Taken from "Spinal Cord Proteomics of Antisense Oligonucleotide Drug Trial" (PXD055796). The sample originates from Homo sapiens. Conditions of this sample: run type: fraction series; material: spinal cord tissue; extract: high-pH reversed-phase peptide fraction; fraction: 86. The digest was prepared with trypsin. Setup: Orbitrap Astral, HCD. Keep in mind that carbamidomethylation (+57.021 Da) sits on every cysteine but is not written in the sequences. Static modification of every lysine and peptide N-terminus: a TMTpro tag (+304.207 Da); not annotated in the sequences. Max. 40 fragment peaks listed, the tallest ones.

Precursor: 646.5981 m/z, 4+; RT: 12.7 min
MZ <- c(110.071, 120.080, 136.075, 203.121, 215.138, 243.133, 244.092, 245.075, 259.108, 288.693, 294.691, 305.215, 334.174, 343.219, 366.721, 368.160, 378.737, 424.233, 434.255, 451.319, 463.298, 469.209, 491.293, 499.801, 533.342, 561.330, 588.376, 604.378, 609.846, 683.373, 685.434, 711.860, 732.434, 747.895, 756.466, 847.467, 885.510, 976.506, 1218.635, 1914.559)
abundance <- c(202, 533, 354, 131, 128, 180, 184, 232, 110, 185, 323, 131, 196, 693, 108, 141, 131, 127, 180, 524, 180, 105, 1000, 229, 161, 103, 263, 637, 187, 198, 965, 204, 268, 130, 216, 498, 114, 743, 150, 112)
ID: WIQDEIEFGYIEAPHK (prob. 99%)
Modified residues: only the fixed ones | Molecular formula: C109[13C]14H181N23[15N]4O33 | Calculated monoisotopic mass: 2582.3666 Da | Mass error: -1.3 ppm | Share of listed intensity explained: 88% | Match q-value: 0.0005 | From protein: Protein-arginine deiminase type-2 (PADI2, Q9Y2J8) | Position in protein: 348-363 | Organism: Homo sapiens
Marked peaks:
ion	m/z
immonium H	110.071
immonium F	120.080
immonium Y	136.075
int(EI-28)	215.138
int(EI)	243.133
int(QD)	244.092
int(DE)	245.075
y2^2+	294.691
intact tag	305.215
int(GYI)	334.174
y3^2+	343.219
int(FGY)	368.160
y4^2+	378.737
y5-18^2+	434.255
y1	451.319
a1	463.298
b1	491.293
y6^2+	499.801
y2	588.376
b2	604.378
y8^2+	609.846
y9^2+	683.373
y3	685.434
b3	732.434
y10^2+	747.895
y4	756.466
b4	847.467
y5	885.510
b5	976.506
b7	1218.635